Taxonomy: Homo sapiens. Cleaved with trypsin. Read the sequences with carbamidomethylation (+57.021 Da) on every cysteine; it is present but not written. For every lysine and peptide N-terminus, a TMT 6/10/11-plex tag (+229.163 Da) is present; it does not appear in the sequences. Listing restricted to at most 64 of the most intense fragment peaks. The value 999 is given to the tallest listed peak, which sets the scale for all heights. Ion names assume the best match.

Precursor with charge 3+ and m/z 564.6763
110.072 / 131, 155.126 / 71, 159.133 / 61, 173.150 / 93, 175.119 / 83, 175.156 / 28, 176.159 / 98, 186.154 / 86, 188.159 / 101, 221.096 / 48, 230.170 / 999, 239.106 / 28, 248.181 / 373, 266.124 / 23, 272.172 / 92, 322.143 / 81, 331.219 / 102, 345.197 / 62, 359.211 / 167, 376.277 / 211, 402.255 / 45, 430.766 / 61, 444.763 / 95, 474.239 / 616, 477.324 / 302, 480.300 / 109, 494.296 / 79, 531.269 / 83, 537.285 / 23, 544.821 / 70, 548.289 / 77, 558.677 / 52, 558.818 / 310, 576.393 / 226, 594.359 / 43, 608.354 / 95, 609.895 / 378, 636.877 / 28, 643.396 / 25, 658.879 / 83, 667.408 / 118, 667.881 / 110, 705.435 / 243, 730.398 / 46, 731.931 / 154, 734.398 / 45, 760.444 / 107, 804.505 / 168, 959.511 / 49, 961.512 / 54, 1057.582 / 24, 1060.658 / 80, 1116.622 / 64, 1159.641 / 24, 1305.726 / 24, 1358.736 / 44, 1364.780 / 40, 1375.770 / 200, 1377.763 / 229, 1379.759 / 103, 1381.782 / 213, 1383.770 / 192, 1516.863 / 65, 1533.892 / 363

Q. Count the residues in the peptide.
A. The peptide is 9 residues long.

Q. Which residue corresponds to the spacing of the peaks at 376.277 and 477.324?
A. Here the gap is 101.047, a match for threonine (T) with its residue mass of 101.048.

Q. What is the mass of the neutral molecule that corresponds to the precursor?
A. Neutral mass: 1691.007 Da; formula: (m/z − 1.00728) × 3.

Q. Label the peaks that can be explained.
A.
y1 +K	376.277
y2 +T	477.324
y3 +V	576.393
y4 +E	705.435
y5 +V	804.505
y7(2+) +GK	609.895
y8(2+) +D	667.408
b1 +E	359.211
b2 +D	474.239
b3 +G	531.269
b4(2+) +K	444.763
b5(2+) +V	494.296
b6 +E	1116.622
b6(2+)	558.818
b7(2+) +V	608.354
b8(2+) +T	658.879
a1	331.219
p-H2O(3+)	558.677
internal GKVE	643.396
whole tag	230.170

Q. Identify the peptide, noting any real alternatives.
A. EDGKVEVTK - 99%

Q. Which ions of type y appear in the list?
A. y1, y2, y3, y4, y5, y7 and y8.

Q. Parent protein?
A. cGMP-dependent protein kinase 1 (PRKG1, Q13976), residues 144 to 152.

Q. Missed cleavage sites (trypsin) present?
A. 1, namely after K4.

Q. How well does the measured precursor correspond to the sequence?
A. The theoretical value, m/z 564.6764, yields a relative error of -0.2 ppm.